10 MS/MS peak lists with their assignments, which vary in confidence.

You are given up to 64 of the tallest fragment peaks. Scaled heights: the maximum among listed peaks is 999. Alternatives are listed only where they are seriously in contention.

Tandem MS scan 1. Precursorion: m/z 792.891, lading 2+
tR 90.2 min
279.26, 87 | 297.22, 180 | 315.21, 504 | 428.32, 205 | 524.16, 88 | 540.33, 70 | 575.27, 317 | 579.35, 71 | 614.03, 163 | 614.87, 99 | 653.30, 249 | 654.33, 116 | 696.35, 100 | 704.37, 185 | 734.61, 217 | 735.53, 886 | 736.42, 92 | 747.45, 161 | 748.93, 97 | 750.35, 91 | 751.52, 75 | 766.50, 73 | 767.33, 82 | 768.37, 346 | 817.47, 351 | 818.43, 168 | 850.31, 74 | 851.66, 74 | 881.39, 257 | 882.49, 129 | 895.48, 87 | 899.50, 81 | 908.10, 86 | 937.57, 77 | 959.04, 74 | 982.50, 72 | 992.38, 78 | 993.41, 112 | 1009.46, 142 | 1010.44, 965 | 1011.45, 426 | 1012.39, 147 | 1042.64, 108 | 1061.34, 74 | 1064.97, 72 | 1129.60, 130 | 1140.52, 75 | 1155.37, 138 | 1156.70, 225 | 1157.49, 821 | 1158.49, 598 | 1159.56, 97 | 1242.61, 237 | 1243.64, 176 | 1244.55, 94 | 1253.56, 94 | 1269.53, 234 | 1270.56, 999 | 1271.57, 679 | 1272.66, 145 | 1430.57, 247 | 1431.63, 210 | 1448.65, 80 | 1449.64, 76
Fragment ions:
315.21  y2
428.32  y3
575.27  y4
704.37  y5
817.47  y6
1061.34  y8
735.53  y11(2+)
524.16  b4
653.30  b5
768.37  b6
881.39  b7
1010.44  b8
1157.49  b9
579.35  b9(2+)
1270.56  b10
1430.57  b11
297.22  y2-18
750.35  b6-18
992.38  b8-18
993.41  b8-17
1140.52  b9-17
1253.56  b10-17
982.50  a8
1242.61  a10
654.33  b5 iso1
818.43  y6 iso1
882.49  b7 iso1
1011.45  b8 iso1
1158.49  b9 iso1
1271.57  b10 iso1
1431.63  b11 iso1
ID: DIER[+10.0083]EDIEFIC[+57.0215]K[+8.0142] (firm, 99%)

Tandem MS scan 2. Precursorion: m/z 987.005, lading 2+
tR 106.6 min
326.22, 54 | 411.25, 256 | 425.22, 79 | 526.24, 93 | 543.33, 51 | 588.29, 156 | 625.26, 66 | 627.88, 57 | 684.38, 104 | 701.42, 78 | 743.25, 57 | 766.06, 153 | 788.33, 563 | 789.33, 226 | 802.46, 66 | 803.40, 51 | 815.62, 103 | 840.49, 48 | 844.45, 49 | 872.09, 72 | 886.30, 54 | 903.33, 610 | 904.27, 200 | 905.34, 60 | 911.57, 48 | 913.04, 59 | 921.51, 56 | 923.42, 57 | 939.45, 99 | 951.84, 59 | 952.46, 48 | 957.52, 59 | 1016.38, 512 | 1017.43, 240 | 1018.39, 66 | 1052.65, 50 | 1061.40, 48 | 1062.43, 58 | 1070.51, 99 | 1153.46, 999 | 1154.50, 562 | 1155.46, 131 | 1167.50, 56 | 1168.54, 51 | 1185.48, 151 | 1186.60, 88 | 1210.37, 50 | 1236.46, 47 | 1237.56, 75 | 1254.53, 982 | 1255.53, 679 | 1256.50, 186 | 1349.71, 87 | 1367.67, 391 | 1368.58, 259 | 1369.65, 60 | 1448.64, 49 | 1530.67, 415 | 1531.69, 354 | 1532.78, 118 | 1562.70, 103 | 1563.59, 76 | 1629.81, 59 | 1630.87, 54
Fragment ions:
411.25  y3
526.24  y4
625.26  y5
788.33  y6
903.33  y7
1016.38  y8
1153.46  y9
1254.53  y10
627.88  y10(2+)
1367.67  y11
684.38  y11(2+)
1530.67  y12
766.06  y12(2+)
1629.81  y13
815.62  y13(2+)
872.09  y14(2+)
957.52  b8
1070.51  b9
1185.48  b10
1562.70  b13
886.30  y7-17
1236.46  y10-18
1237.56  y10-17
326.22  b3-18
425.22  b4-18
588.29  b5-18
701.42  b6-18
802.46  b7-18
939.45  b8-18
1052.65  b9-18
1167.50  b10-18
789.33  y6 iso1
904.27  y7 iso1
1017.43  y8 iso1
1154.50  y9 iso1
1186.60  b10 iso1
1255.53  y10 iso1
1368.58  y11 iso1
1531.69  y12 iso1
1563.59  b13 iso1
1630.87  y13 iso1
ID: ETLVYLTHLDYVDTER[+6.0201] (firm, 99%)

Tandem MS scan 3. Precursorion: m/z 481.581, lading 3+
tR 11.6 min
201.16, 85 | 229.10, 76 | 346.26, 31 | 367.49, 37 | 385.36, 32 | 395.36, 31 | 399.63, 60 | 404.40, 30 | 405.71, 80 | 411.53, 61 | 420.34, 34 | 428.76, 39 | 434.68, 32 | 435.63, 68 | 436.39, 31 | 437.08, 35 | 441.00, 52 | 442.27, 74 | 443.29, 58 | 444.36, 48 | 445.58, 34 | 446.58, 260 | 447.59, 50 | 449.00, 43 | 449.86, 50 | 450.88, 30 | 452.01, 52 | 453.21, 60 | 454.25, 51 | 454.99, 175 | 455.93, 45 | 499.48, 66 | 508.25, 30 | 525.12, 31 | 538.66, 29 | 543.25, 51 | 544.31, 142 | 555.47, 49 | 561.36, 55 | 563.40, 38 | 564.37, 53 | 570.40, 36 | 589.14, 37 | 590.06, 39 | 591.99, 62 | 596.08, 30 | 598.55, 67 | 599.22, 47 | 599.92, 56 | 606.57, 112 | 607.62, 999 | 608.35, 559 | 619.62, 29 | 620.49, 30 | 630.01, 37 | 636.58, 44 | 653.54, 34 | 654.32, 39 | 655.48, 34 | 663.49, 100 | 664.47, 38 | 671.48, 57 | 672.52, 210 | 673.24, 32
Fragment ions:
395.36  y3
561.36  y4
607.62  y10(2+)
405.71  y10(3+)
672.52  y11(2+)
229.10  b2
544.31  y4-17
663.49  y11-18(2+)
201.16  a2
ID: VESEQHGDR[+10.0083]LPR[+10.0083] (firm, 99%)

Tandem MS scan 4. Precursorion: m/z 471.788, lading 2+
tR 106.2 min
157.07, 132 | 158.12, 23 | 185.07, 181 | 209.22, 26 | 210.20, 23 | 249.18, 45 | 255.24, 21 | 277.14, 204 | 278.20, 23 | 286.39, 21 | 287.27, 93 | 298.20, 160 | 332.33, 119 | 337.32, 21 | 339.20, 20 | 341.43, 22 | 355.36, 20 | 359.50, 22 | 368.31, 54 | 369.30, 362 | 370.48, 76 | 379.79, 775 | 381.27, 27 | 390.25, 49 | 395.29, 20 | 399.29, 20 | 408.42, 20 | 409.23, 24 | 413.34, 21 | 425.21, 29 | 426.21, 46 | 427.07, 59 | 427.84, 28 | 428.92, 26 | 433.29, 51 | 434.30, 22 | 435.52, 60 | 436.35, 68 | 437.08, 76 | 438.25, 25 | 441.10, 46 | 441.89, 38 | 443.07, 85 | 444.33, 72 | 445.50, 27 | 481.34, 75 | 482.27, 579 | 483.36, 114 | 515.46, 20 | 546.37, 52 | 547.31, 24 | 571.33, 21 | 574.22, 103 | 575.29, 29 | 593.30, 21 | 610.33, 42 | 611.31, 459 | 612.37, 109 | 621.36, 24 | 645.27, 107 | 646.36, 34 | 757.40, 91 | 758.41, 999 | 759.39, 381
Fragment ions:
298.20  y2
369.30  y3
482.27  y4
611.31  y5
758.41  y6
379.79  y6(2+)
332.33  b3
574.22  b5
645.27  b6
593.30  y5-18
157.07  a2
185.07  y1 or b2
370.48  y3 iso1
483.36  y4 iso1
575.29  b5 iso1
612.37  y5 iso1
646.36  b6 iso1
759.39  y6 iso1
ID: ALFEIALR[+10.0083] (firm, 99%)

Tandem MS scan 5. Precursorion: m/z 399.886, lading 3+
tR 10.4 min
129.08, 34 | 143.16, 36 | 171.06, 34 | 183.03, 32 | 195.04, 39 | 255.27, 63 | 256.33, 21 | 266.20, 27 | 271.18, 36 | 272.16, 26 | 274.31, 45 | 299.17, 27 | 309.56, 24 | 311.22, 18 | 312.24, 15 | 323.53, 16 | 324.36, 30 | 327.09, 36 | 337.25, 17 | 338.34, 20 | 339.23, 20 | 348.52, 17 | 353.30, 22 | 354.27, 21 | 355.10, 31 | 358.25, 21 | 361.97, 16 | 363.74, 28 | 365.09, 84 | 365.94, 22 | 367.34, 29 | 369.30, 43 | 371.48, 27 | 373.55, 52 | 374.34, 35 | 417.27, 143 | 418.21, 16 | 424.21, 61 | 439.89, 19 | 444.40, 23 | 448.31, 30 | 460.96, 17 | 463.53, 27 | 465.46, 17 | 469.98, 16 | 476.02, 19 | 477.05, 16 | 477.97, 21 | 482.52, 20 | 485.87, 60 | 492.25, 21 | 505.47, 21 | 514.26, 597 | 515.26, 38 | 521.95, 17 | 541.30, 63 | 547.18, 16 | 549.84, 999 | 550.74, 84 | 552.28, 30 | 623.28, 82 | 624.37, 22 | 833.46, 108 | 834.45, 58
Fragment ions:
424.21  y3
552.28  y4
623.28  y5
833.46  y7
417.27  y7(2+)
485.87  y8(2+)
514.26  y9(2+)
549.84  y10(2+)
171.06  b2
365.09  b4
183.03  b4(2+)
143.16  a2
365.94  b4 iso1
624.37  y5 iso1
834.45  y7 iso1
ID: VAGHPLAQNER[+6.0201] (firm, 99%)

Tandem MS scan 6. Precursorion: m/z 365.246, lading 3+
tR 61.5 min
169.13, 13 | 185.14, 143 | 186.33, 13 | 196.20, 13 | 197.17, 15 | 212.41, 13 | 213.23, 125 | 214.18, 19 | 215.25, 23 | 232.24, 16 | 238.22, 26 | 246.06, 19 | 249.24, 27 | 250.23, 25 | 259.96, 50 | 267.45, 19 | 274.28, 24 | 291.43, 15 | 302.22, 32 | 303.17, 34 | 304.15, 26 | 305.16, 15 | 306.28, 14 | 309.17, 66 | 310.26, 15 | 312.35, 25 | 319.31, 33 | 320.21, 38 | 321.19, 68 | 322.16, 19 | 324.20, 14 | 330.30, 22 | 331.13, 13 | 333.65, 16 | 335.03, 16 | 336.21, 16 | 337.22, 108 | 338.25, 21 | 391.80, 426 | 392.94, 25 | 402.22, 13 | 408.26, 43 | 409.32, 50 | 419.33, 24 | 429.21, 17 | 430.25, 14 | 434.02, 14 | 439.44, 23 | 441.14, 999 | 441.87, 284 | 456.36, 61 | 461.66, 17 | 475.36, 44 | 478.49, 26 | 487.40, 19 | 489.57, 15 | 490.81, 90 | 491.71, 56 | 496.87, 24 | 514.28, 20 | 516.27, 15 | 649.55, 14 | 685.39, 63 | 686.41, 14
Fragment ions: nothing assigned
ID: not identified

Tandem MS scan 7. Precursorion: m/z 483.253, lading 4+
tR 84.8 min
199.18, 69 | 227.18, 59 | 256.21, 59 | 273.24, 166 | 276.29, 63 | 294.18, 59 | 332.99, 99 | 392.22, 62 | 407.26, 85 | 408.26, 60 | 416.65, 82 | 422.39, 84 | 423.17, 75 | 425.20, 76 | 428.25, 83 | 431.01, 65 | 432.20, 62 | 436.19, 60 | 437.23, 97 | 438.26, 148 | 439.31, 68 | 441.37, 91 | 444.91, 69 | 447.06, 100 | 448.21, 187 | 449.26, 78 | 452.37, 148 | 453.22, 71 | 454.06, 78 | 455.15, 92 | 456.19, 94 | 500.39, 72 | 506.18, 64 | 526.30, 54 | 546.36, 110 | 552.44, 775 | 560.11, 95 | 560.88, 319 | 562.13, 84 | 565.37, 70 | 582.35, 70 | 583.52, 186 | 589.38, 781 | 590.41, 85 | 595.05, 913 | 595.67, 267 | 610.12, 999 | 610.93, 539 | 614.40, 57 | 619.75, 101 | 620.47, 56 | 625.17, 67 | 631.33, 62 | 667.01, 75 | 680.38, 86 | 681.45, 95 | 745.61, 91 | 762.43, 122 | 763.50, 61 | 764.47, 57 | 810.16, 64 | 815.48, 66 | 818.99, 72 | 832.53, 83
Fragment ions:
294.18  y2
407.26  y3
619.75  y11(2+)
595.05  b6
762.43  b15(2+)
818.99  b16(2+)
ID: SPDPTPPALDQETSSLLR[+6.0201] (speculative, 35%)

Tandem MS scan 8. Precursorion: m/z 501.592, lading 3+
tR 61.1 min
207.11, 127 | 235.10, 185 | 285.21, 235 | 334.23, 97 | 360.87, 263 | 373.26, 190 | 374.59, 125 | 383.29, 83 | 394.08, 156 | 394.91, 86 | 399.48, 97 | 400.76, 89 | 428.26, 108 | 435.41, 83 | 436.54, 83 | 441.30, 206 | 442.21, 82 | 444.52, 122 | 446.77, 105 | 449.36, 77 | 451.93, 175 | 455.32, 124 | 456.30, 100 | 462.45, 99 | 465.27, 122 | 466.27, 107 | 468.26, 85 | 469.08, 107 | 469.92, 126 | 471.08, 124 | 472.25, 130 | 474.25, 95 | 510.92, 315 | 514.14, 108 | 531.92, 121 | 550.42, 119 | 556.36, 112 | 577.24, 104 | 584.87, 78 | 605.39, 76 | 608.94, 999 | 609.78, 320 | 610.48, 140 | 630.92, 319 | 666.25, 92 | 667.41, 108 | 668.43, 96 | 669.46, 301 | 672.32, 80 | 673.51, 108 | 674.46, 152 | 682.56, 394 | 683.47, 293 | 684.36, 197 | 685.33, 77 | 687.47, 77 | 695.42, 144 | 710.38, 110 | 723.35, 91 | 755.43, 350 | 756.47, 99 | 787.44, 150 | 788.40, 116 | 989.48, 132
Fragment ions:
441.30  y3
556.36  y4
684.36  y5
755.43  y6
446.77  y7(2+)
989.48  y8
285.21  b2
374.59  b6(2+)
474.25  b8(2+)
531.92  b9(2+)
605.39  b10(2+)
465.27  b8-18(2+)
442.21  y3 iso1
685.33  y5 iso1
756.47  y6 iso1
ID: HFTQPHAQDFLR[+6.0201] (firm, 99%)

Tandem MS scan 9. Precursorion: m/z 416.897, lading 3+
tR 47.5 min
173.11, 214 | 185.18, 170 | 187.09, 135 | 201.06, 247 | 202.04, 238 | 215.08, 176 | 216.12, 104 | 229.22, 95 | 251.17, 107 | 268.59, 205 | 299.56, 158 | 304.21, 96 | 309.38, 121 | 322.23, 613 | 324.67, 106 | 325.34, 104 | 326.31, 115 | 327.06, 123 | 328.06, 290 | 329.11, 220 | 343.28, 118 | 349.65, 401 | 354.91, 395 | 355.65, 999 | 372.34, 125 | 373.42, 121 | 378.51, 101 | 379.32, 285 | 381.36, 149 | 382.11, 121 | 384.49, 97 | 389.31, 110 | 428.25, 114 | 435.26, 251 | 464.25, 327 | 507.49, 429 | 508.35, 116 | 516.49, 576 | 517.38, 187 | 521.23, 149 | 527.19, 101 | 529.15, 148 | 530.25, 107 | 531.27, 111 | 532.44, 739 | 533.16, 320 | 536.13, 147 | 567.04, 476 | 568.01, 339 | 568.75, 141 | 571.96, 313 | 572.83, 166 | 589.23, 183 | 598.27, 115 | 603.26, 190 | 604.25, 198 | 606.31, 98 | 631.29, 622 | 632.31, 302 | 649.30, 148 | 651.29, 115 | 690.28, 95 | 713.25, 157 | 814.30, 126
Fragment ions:
651.29  y5
326.31  y5(2+)
598.27  b5
713.25  b6
185.18  y1 or b2
322.23  y2 or b3
355.65  y8(3+) or b9(3+)
435.26  y3 or b4
464.25  y7(2+) or b8(2+)
533.16  y8(2+) or b9(2+)
814.30  y6 or b7
ID: LAHLYDTLHR[+10.0083] (firm, 99%)

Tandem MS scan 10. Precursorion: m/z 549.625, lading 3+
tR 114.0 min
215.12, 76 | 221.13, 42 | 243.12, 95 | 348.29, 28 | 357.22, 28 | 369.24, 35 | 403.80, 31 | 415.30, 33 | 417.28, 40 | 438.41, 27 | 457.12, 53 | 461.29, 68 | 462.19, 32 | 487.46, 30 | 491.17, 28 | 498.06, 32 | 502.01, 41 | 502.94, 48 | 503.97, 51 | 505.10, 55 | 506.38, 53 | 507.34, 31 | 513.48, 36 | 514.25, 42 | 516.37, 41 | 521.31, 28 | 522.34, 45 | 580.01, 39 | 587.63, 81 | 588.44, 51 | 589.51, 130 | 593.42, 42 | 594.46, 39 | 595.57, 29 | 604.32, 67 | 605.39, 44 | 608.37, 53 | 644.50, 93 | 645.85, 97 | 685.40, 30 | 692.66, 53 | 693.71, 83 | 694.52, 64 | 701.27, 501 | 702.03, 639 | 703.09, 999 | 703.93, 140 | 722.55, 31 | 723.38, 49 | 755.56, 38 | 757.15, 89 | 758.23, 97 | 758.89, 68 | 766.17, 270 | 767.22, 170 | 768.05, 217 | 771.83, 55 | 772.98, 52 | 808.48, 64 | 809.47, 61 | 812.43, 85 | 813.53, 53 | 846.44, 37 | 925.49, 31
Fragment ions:
348.29  y2
461.29  y3
608.37  y4
812.43  y6
925.49  y7
589.51  y9(2+)
645.85  y10(2+)
703.09  y11(2+)
243.12  b2
357.22  b3
215.12  a2
813.53  y6 iso1
ID: IENIDHLGFFIYR[+10.0083] (firm, 99%)

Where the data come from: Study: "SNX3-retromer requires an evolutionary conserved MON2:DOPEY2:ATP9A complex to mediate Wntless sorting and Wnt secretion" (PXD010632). Sample organism: Homo sapiens. Sample conditions: strain: RPE-1; material: cell lysate; extract: GFP nanotrap immunoprecipitation; silac channels: GFP (light), GFP-SNX3 (medium), GFP-SNX12 (heavy). The proteins underwent trypsin digestion. The peptide ions were fragmented by CID; the mass spectrometer was LTQ Orbitrap Velos. Fragments were measured at unit resolution, so match them within 0.5 m/z.